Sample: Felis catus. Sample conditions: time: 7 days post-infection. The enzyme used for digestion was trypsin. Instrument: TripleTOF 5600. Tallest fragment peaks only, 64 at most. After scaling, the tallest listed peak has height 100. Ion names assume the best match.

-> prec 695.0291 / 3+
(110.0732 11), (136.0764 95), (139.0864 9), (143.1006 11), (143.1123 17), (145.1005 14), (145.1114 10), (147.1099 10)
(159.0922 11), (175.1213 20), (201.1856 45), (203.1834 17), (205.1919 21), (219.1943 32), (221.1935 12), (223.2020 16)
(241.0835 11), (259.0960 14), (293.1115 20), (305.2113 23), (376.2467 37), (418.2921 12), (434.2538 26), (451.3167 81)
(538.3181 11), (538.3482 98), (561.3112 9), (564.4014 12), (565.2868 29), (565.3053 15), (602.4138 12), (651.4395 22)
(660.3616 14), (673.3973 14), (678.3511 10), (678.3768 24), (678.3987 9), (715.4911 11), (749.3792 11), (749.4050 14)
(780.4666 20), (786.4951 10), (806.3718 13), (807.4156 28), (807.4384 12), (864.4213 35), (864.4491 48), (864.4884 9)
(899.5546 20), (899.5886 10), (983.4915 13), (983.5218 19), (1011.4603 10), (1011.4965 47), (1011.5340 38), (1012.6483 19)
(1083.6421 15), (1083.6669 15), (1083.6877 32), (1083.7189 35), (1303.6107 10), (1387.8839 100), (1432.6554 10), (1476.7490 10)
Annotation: y(1)+ = 451.3167, y(2)+ = 538.3482, y(3)+ = 651.4395, y(4)+ = 780.4666, b(1)+ = 434.2538, b(2)+ = 565.2868, b(3)+ = 678.3768, b(4)+ = 807.4156, b(5)+ = 864.4491, b(6)+ = 1011.4965, b(8)+ = 1303.6107, b(9)+ = 1432.6554, b(3)-H2O+ = 660.3616, imm Y = 136.0764, tag ion = 305.2113
Candidate: [+304.2054]-EMLEGFYEEISK[+304.2054]
Certainty: confident
Also possible: none
Formula: C80[13C]14H147N19[15N]2O29S | Monoisotopic mass: 2082.0805 Da | Mass error: -7.2 ppm | Share of listed intensity explained: 39% | Bond coverage: 10 of 11 | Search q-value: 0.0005